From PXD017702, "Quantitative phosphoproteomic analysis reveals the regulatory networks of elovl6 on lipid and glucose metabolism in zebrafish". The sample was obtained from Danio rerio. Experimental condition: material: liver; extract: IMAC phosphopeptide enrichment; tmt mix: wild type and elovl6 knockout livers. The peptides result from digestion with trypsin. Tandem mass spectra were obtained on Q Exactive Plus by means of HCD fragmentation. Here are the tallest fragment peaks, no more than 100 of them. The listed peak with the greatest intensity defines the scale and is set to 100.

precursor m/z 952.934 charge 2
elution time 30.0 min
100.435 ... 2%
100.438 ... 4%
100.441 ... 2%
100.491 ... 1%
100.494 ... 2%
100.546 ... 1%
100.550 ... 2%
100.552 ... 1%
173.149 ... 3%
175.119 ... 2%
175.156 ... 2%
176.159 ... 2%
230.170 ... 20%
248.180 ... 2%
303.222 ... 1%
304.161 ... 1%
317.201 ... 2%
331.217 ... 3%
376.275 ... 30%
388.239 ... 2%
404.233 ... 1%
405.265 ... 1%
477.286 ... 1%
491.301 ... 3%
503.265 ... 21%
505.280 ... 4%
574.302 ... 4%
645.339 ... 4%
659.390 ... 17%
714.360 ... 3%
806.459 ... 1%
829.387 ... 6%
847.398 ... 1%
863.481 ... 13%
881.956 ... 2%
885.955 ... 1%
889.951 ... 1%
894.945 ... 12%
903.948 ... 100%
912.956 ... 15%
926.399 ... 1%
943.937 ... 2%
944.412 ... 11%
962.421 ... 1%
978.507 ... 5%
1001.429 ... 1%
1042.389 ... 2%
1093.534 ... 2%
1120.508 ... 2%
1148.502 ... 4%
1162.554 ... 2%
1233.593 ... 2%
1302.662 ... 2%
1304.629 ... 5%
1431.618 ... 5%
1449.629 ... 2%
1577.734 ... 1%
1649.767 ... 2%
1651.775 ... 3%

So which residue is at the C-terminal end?
Lysine [K].

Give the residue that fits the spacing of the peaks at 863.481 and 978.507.
The gap equals 115.026 and corresponds to aspartate (D), which has a residue mass of 115.027.

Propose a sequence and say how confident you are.
- [TMT6plex]-TGDAAS[Phospho]DDGFPADK[TMT6plex] (99%)

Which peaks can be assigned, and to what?
230.170 whole tag; 303.222 a1; 331.217 b1; 376.275 y1; 388.239 b2; 491.301 y2; 503.265 b3; 574.302 b4; 645.339 b5; 659.390 y4; 714.360 b6-H3PO4; 806.459 y5; 829.387 b7-H3PO4; 863.481 y6; 903.948 parent-H3PO4++; 943.937 parent-H2O++; 978.507 y7; 1001.429 b9-H3PO4; 1042.389 b8; 1093.534 y8; 1148.502 b10-H3PO4; 1162.554 y9-H3PO4; 1233.593 y10-H3PO4; 1304.629 y11-H3PO4; 1431.618 b13-H3PO4

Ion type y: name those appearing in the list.
y1, y2, y4, y5, y6, y7 and y8.

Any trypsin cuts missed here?
No missed sites.